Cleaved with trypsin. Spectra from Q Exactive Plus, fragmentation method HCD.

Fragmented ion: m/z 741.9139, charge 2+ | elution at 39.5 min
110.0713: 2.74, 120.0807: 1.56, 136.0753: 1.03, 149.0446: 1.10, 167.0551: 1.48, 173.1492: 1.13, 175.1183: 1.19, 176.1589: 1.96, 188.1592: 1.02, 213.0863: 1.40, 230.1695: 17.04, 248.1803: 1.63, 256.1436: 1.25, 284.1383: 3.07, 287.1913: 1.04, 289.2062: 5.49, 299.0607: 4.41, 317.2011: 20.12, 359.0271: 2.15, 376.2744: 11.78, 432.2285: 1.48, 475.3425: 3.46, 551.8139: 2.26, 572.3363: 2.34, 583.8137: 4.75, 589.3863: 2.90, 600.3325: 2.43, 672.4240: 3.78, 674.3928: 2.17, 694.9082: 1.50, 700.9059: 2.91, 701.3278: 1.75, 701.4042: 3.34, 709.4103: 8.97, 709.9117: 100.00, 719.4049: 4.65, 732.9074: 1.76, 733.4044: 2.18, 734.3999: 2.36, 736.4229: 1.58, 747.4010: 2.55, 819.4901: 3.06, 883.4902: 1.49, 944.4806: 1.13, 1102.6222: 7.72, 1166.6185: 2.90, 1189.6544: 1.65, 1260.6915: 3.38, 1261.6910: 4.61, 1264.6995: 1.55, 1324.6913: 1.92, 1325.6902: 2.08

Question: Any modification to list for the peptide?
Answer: Yes, as follows: a TMT 6/10/11-plex tag on the N-terminus, oxidation on M5 and a TMT 6/10/11-plex tag on K8.

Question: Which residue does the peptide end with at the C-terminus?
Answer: Lysine, i.e. K.

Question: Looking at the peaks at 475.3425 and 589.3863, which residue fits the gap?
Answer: The difference is 114.0438, which corresponds to asparagine (N), residue mass 114.0429.

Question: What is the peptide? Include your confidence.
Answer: [+229.1629]-SPWFM[+15.9949]NVK[+229.1629]
Chance of being right: 99%

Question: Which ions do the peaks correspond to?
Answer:
imm. F	120.08
intact tag	230.17
a1+	289.21
b1+	317.20
y1+	376.27
y2+	475.34
y7-CH4SO++	551.81
a3+	572.34
y7++	583.81
y3+	589.39
b3+	600.33
y4-CH4SO+	672.42
precursor-CH4SO++	709.91
a4+	719.40
precursor-H2O++	732.91
precursor-NH3++	733.40
y4+	736.42
b4+	747.40
y5-CH4SO+	819.49
y5+	883.49
b6-CH4SO+	944.48
y7-CH4SO+	1102.62
y7+	1166.62

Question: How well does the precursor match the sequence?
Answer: Calculation gives m/z 741.9126, hence an error of +1.7 ppm.

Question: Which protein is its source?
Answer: 2Fe-2S iron-sulfur cluster binding domain-containing protein (E8L03_11880, A0ABX6NH41), residues 461 to 468 (not unique: other genes encoding it, 1).

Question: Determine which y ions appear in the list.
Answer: y1, y2, y3, y4, y5 and y7.

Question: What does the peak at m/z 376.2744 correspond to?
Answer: The peak at m/z 376.2744 is y1+: the last residue (K), charge 1+.